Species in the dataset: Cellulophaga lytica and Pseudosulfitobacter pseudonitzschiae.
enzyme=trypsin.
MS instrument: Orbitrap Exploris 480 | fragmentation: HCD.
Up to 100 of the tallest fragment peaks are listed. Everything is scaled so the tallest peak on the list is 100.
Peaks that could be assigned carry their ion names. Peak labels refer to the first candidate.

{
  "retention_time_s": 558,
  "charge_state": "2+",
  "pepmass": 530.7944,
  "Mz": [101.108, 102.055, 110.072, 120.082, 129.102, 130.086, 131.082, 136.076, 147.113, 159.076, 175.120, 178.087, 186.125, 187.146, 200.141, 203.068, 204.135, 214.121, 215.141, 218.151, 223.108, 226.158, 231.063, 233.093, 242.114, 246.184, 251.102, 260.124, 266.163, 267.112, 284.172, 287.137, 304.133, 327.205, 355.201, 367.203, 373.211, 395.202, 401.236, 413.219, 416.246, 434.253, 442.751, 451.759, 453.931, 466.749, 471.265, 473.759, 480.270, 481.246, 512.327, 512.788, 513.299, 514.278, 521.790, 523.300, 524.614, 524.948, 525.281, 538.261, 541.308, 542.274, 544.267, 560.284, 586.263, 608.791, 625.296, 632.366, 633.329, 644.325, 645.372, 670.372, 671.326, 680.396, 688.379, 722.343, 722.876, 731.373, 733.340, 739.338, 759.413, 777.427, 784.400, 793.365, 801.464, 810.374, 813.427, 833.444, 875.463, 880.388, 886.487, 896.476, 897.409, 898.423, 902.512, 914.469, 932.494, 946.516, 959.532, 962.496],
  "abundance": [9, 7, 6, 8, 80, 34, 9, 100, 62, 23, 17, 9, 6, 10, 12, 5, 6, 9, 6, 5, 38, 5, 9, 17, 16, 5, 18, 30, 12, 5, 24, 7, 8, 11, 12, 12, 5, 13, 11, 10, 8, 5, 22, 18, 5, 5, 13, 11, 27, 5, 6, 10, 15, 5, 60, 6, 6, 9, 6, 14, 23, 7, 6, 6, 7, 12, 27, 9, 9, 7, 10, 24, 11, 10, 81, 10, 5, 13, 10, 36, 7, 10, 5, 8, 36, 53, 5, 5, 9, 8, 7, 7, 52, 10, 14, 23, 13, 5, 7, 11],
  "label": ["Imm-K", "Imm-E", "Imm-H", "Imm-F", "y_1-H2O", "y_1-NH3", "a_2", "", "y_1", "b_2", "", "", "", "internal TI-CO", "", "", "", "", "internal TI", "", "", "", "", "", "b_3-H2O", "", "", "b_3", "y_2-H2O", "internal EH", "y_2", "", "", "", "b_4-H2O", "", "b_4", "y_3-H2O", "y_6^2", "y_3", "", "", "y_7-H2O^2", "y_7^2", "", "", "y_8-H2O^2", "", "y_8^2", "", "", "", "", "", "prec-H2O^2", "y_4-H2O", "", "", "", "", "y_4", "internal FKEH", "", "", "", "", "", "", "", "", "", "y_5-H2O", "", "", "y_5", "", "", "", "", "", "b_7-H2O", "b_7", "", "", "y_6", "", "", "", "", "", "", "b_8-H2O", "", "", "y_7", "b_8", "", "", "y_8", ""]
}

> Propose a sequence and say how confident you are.
TGTIFKEHK 0.99

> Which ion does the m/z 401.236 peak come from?
At m/z 401.236: y_6^2, corresponding to the last 6 residues (IFKEHK), charge 2+.